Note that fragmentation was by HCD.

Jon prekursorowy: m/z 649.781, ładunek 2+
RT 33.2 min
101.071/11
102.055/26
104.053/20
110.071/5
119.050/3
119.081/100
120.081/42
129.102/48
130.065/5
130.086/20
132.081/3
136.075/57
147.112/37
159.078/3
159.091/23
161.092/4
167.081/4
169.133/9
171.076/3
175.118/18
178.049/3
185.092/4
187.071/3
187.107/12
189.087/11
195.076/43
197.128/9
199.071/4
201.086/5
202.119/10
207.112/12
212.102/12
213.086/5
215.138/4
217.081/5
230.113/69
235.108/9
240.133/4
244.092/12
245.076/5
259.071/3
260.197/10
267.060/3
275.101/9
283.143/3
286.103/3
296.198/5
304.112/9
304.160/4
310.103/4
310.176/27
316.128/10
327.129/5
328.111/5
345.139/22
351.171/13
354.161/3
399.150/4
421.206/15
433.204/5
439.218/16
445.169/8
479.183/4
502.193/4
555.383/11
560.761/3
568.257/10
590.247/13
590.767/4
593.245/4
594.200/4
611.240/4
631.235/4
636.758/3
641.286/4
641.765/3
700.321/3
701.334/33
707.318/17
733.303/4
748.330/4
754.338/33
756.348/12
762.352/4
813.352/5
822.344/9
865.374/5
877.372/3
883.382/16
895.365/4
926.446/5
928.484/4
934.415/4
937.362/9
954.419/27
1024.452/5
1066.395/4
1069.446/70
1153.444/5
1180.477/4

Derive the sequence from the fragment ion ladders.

Neutral precursor mass: 1297.547 Da, from m/z 649.781 at charge 2+.

The y ions, taken from the C-terminus, build up from water plus a proton (19.018):
y1 147.112: +128.094 = K
y2 310.176: +163.064 = Y
y3 439.218: +129.042 = E
y4 568.257: +129.039 = E
y5 754.338: +186.081 = W
y6 883.382: +129.044 = E
y7 954.419: +71.037 = A
y8 1069.446: +115.027 = D
Intact peptide (MH+) less the final y ion: 229.11 = possibly Q + T

Reading from the N-terminal end, the b series starts at a proton (1.007):
b2 230.113: +229.106 = possibly Q + T
b3 345.139: +115.026 = D

The steps fix [gap 229.106]DAEWEEYK, where a mass stands for residues that they leave open.

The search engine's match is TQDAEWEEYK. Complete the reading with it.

229.106 Da is TQ, whose residues add up to 229.106.
The peptide's calculated mass is 1297.546 Da.

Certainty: confident, 99%
Annotation: 101.071 Q immonium, 102.055 E immonium, 129.102 y1-H2O, 130.086 y1-NH3, 136.075 Y immonium, 147.112 y1, 159.091 W immonium, 187.071 int DA, 201.086 int AE, 202.119 a2, 212.102 b2-H2O, 213.086 b2-NH3, 230.113 b2, 244.092 int QD, 310.176 y2, 316.128 int EW, 327.129 b3-H2O, 328.111 b3-NH3, 345.139 b3, 399.150 b4-NH3, 421.206 y3-H2O, 439.218 y3, 445.169 int EWE, 502.193 int DAEW, 568.257 y4, 590.247 y9-H2O^2+, 754.338 y5, 865.374 y6-H2O, 883.382 y6, 954.419 y7, 1069.446 y8, 1180.477 y9-NH3